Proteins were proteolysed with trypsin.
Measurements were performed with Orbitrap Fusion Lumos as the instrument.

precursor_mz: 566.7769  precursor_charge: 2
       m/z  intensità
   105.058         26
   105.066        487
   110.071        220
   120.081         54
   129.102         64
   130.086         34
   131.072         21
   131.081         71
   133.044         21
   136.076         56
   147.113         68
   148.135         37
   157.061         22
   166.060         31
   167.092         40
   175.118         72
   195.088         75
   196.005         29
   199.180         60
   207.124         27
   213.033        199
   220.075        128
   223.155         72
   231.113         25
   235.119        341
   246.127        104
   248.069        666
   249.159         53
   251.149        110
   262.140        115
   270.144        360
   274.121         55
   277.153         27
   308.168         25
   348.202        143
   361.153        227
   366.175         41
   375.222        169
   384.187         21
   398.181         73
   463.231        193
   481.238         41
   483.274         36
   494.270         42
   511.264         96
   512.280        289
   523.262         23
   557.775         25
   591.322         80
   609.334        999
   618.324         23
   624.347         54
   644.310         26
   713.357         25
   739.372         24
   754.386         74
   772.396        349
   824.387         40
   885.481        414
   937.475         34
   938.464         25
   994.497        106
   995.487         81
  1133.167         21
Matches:
1. SC[Carbamidomethyl]LYPHIDK (prob. 99%)
Modified residues: carbamidomethylation on C2; Precursor error: +0.9 ppm; Intensity explained: 71%; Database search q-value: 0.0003; Neutral mass: 1131.539 Da; Order taken from the database: none
Interpreted peaks: 110.071: immonium H | 129.102: y1-H2O | 130.086: y1-NH3 | 133.044: immonium C(cam) | 136.076: immonium Y | 147.113: y1 | 207.124: internal PH-CO | 220.075: a2 | 223.155: internal HI-CO | 235.119: internal PH | 246.127: internal C[Carbamidomethyl]L-CO | 248.069: b2 | 249.159: internal LY-CO | 251.149: internal HI | 262.140: y2 | 274.121: internal C[Carbamidomethyl]L | 277.153: internal LY | 348.202: internal PHI | 361.153: b3 | 366.175: internal HID | 375.222: y3 | 398.181: internal YPH | 463.231: internal PHID | 494.270: y4-H2O | 511.264: internal LYPH | 512.280: y4 | 523.262: y8++ | 557.775: precursor-H2O++ | 591.322: y5-H2O | 609.334: y5 | 754.386: y6-H2O | 772.396: y6 | 885.481: y7